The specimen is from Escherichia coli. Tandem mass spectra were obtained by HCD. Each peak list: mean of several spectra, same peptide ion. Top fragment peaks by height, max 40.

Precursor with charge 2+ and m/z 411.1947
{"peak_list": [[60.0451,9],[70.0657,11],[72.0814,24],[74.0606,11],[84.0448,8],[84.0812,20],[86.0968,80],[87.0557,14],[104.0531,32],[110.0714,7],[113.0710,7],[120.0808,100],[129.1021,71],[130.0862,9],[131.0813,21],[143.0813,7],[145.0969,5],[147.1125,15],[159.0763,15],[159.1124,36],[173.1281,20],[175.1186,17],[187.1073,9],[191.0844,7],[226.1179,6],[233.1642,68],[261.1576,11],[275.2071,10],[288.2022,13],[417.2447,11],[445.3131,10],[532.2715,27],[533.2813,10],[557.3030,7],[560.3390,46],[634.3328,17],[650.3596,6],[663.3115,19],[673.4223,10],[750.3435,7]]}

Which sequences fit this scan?
  ASMDELR - very strong, 99%

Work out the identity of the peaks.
[(60.0451, "imm. S"), (84.0448, "imm. E-H2O"), (86.0968, "imm. L/I"), (104.0531, "imm. M"), (131.0813, "a2"), (159.0763, "b2"), (175.1186, "y1"), (288.2022, "y2"), (417.2447, "y3"), (532.2715, "y4"), (533.2813, "y4 M+1"), (663.3115, "y5"), (750.3435, "y6")]

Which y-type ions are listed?
y1, y2, y3, y4, y5 and y6.

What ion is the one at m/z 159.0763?
The ion at m/z 159.0763 is b2, corresponding to the first 2 residues (AS), charge 1+.

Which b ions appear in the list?
b2.